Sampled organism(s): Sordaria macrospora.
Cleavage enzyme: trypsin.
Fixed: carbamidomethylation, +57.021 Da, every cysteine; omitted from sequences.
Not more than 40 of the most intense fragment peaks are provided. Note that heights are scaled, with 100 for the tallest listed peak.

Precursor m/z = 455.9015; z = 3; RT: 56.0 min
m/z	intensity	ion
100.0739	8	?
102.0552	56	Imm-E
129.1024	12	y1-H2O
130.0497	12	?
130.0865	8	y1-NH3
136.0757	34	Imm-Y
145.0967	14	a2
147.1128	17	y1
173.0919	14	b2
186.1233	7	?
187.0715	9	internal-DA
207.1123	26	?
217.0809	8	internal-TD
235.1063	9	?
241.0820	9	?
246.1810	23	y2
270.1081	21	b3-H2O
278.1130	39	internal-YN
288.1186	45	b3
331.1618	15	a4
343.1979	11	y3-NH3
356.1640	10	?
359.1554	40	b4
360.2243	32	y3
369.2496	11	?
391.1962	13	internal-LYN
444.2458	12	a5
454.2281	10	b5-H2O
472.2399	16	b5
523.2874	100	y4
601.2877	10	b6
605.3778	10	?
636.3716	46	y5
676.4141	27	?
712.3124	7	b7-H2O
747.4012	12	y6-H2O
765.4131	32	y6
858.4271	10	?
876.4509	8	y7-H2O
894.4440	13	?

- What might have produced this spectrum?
  - ATDALEELYNVK [firm]

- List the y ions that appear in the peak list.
  y1, y2, y3, y4, y5 and y6.

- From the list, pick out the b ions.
  b2, b3, b4, b5 and b6.